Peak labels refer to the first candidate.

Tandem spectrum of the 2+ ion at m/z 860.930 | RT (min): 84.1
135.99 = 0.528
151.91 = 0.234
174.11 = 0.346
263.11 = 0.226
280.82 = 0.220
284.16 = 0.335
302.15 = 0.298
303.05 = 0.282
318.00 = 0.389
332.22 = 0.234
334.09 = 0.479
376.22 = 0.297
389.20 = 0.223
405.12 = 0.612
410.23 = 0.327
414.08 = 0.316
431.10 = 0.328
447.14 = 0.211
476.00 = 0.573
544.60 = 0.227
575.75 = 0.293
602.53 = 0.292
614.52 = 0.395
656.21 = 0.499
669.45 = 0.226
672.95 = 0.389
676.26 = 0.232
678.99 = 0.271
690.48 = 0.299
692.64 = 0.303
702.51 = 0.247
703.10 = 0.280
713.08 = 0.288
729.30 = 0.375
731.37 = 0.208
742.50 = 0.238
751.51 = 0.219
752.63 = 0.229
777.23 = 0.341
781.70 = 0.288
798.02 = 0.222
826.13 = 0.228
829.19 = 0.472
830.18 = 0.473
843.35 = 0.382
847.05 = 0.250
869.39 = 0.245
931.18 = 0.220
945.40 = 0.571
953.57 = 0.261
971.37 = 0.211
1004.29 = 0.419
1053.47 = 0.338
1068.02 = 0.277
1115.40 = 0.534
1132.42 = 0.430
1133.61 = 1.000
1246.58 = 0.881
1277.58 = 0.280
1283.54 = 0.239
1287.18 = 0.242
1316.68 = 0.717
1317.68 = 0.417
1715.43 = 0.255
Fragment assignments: 389.20: y3 +TIR; 676.26: y6 +TEG; 1004.29: y10; 1132.42: y11 +Q; 1316.68: y13 +AL; 263.11: b2 +M(ox)D; 334.09: b3 +A; 405.12: b4 +A; 476.00: b5 +A; 1317.68: y13 13C
Candidate: M(ox)DAAALQSAGITEGTIR [confident]
Formula: C70H121N21O27S
Bonds covered: 8 of 16
Protein's organism: Cupriavidus necator
Precursor neutral mass: 1719.845 Da
Residues whose order the peaks leave open: M1-D2, S8-I11, T12-G14, T15-R17

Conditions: The sample derives from Cupriavidus necator H16. Sample conditions: strain: H16 (ATCC 17699); material: cell pellet; medium: defined minimal medium DSM 55 modified. Protein digestion was performed with trypsin. Note that the instrument was Orbitrap Fusion Lumos. Fragments were measured at unit resolution, so match them within 0.5 m/z.